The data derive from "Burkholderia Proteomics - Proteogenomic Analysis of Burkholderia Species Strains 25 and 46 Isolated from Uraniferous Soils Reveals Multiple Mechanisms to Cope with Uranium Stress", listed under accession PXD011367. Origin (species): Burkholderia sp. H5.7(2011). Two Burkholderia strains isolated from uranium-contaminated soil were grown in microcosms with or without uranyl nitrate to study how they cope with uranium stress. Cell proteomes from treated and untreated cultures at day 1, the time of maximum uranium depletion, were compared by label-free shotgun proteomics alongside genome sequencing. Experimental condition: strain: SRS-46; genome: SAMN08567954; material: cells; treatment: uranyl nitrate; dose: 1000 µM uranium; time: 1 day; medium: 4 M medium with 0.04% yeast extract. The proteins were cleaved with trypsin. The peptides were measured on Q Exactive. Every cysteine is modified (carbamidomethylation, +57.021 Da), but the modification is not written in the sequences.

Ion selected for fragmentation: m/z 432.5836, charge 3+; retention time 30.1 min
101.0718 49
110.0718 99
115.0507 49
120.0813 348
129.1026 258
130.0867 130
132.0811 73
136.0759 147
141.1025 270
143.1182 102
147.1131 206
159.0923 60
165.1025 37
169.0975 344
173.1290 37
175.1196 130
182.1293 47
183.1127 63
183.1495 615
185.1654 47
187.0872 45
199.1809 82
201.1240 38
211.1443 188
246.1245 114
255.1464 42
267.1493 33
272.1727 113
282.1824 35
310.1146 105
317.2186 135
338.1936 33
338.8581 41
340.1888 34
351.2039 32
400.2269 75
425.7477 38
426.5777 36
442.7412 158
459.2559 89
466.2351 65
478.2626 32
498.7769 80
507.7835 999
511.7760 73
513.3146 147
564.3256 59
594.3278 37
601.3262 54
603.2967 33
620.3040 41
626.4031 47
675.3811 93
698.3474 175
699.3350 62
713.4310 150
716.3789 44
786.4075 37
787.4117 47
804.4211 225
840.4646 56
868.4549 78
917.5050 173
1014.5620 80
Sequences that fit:
#1 APIPLESRN(deam)GLK (98%)
Mods: deamidation on N9 | Calculated mass: 1294.7245 Da | Mass error: +3.4 ppm | Matched intensity: 58% | Bonds covered: 7 of 11 | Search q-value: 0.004 | Observed mass: 1294.729 Da | Order not fixed by the main ion series: A1-P2, S7-N9, G10-L11
Explained peaks: 129.1026 = y1-H2O, 130.0867 = y1-NH3, 141.1025 = a2, 147.1131 = y1, 169.0975 = b2, 183.1495 = PI-CO internal, 211.1443 = PI internal, 282.1824 = b3, 317.2186 = y3, 338.1936 = y6^2+, 338.8581 = y9^3+, 340.1888 = PLE internal, 426.5777 = prec-H2O^3+, 459.2559 = y8^2+, 498.7769 = y9-H2O^2+, 507.7835 = y9^2+, 564.3256 = y10^2+, 675.3811 = y6, 698.3474 = PLESRN(deam) internal, 786.4075 = y7-H2O, 804.4211 = y7, 917.5050 = y8, 1014.5620 = y9